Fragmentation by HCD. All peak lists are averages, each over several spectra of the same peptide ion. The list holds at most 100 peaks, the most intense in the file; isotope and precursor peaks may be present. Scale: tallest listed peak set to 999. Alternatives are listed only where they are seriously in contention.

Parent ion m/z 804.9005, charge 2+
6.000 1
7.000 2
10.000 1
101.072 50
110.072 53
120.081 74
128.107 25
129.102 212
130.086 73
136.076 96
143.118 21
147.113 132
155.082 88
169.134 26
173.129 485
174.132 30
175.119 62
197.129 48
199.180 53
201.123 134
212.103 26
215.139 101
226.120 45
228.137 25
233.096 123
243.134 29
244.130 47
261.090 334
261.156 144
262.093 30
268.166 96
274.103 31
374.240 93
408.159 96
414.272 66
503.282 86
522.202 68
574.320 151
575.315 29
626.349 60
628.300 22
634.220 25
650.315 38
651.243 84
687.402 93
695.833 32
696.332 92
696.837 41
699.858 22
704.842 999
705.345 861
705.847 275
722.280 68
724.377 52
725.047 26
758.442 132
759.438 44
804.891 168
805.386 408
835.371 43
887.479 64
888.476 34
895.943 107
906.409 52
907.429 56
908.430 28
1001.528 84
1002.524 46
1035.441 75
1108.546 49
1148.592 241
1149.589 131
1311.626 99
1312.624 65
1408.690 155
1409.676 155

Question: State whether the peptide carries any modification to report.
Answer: Yes, as follows: dioxidation on M4.

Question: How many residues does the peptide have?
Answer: A total of 14 residues.

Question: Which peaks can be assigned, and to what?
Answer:
mz,ion
147.113,y1
261.156,y2
374.240,y3
503.282,y4
574.320,y5
687.402,y6
758.442,y7
887.479,y8
1001.528,y9
1148.592,y10
1311.626,y11
1408.690,y12
704.842,y12^2+
201.123,b2
129.102,y1-H2O
130.086,y1-NH3
244.130,y2-NH3
695.833,y12-H2O^2+
696.332,y12-NH3^2+
173.129,a2
804.891,precursor^2+
169.134,internal VP-CO
197.129,internal VP
215.139,internal EL-CO
228.137,internal LN
233.096,internal PM[+31.9898]-CO
243.134,internal EL
261.090,internal PM[+31.9898]
408.159,internal PM[+31.9898]F
522.202,internal PM[+31.9898]FN
651.243,internal PM[+31.9898]FNE
722.280,internal PM[+31.9898]FNEA
120.081,immonium F
174.132,a2 M+1
262.093,internal PM[+31.9898] M+1
575.315,y5 M+1
696.837,y12-NH3^2+ M+1
705.345,y12^2+ M+1
705.847,y12^2+ M+2
759.438,y7 M+1
888.476,y8 M+1
1002.524,y9 M+1
1149.589,y10 M+1
1312.624,y11 M+1
1409.676,y12 M+1

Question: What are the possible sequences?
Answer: {"TVPM[+31.9898]FNEALAELNK": 0.99}

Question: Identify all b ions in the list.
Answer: b2.

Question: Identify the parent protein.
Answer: Small ribosomal subunit protein uS2 (rpsB, P0A7V0), residues 46 to 59.

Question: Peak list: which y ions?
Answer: y1, y2, y3, y4, y5, y6, y7, y8, y9, y10, y11 and y12.